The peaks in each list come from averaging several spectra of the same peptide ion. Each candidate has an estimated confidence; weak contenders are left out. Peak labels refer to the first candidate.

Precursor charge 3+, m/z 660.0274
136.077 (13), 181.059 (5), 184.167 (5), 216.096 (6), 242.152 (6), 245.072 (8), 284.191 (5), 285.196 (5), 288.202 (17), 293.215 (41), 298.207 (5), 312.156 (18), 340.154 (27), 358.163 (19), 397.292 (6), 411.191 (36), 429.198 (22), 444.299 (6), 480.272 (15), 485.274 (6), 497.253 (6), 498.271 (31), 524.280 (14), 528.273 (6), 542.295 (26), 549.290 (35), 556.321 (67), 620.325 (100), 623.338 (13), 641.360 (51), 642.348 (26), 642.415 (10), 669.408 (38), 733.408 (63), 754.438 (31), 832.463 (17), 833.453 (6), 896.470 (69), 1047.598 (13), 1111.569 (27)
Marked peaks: 288.202 = y2 | 549.290 = y4 | 620.325 = y5 | 733.408 = y6 | 896.470 = y7 | 1111.569 = y9 | 245.072 = b2 | 358.163 = b3 | 429.198 = b4 | 542.295 = b5 | 641.360 = b6 | 754.438 = b7 | 556.321 = y5-CH4SO | 669.408 = y6-CH4SO | 832.463 = y7-CH4SO | 340.154 = b3-H2O | 411.191 = b4-H2O | 524.280 = b5-H2O | 623.338 = b6-H2O | 216.096 = int(SQ) | 136.077 = immonium Y | 833.453 = y7-CH4SO+i
Candidate: EDIAIVLISQYIANM[Oxidation]IR - confident
Elemental formula: C88H148N22O27S
Calculated monoisotopic mass: 1977.0605 Da
Explained intensity: 76%
Bond coverage: 12 of 16
Residues whose order the peaks leave open: E1-D2, S9-Q10, N14-M15, I16-R17

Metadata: Sampled organism(s): Zea mays. The data were collected using CID fragmentation.